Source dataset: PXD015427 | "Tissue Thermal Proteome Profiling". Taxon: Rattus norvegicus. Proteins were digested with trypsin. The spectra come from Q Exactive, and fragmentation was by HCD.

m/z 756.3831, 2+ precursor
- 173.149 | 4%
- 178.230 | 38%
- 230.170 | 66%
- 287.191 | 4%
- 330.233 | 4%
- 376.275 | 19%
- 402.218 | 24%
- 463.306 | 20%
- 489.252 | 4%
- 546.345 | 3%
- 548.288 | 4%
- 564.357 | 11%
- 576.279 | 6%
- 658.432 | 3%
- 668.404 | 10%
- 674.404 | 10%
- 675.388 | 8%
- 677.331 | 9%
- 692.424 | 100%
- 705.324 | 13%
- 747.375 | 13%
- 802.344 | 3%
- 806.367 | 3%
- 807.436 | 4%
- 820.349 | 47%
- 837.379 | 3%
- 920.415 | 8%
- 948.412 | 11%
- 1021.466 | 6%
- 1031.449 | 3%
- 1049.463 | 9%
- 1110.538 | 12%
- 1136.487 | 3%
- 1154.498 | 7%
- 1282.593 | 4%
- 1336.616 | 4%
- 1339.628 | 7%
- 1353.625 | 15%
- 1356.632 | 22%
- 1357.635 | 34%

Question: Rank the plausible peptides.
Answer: [+229.1629]-GDSSEDQTSK[+229.1629]
Confidence in the match: 0.99

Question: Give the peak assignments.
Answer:
tag ion	230.170
b1	287.191
y1	376.275
b2	402.218
y2	463.306
b3	489.252
y3-H2O	546.345
a4	548.288
y3	564.357
b4	576.279
y4-H2O	674.404
y4-NH3	675.388
a5	677.331
y4	692.424
b5	705.324
p-H2O^2	747.375
b6-H2O	802.344
y5	807.436
b6	820.349
a7	920.415
b7	948.412
a8	1021.466
b8-H2O	1031.449
b8	1049.463
y8	1110.538
b9	1136.487

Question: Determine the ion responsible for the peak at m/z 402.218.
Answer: You are looking at b2 at m/z 402.218, which corresponds to the first 2 residues (GD), charge 1+.

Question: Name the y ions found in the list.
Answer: y1, y2, y3, y4, y5 and y8.

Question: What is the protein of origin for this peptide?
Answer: Proline-rich coiled-coil 2C (Prrc2c, A0ABK0LXS5), residues 346 to 355 (other genes whose proteins hold it: 1).

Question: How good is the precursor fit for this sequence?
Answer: With a calculated m/z of 756.3831, the error comes to 0.0 ppm.